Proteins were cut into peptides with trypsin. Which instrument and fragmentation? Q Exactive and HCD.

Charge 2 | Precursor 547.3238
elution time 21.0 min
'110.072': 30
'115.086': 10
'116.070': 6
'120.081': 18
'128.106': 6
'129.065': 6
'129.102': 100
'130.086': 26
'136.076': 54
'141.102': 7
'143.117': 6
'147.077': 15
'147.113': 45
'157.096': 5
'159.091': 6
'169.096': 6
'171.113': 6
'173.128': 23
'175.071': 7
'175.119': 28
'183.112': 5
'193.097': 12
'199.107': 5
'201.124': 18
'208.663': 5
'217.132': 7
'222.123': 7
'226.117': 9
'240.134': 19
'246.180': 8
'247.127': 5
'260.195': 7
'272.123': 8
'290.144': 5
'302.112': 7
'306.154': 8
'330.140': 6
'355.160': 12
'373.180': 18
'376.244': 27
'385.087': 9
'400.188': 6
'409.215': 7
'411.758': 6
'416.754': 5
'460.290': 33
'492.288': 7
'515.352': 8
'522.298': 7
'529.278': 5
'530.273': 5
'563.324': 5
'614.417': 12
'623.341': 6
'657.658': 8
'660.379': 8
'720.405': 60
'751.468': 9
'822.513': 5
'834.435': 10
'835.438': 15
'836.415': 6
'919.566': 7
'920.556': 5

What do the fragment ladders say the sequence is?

Precursor m/z 547.3238, charge 2+, neutral mass 1092.633 Da.

y series from the C-terminal end, starting value H2O + H+ (19.018):
y1 147.113: +128.095 = K
y2 260.195: +113.082 = L/I
y ion 515.352: +255.157 = a gap that fits R + V (order open)
y ion 614.417: +99.065 = V
y ion 751.468: +137.051 = H
y ion 822.513: +71.045 = A
y ion 919.566: +97.053 = P
MH+ minus the last y ion: 174.07 = a gap consistent with S + S

Starting from a proton (1.007), the b series reads from the N-terminus:
b2 175.071: +174.064 = a gap that fits A + C, or S + S (order open)
b3 272.123: +97.052 = P
b ion 834.435: +562.312 = a stretch that the mass alone does not identify
Spacing between the final b ion and MH+ minus water: 241.19 = a gap that fits K + L/I (order open)

Result: [174.064]PAHV[255.157]LK, incomplete where a mass is shown. Each L may be isoleucine.

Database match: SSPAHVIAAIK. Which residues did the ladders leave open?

Gap 174.064 -> SS (174.064)
Gap 255.157 -> IAA (255.158)
The peptide's calculated mass is 1092.629 Da.

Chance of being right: 99%
Interpreted peaks: 147.113: y1, 260.195: y2, 515.352: y5, 614.417: y6, 751.468: y7, 376.244: y7++, 822.513: y8, 411.758: y8++, 919.566: y9, 460.290: y9++, 175.071: b2, 272.123: b3, 290.144: b6++, 834.435: b9, 129.102: y1-H2O, 130.086: y1-NH3, 147.077: a2, 306.154: PAH internal, 110.072: imm. H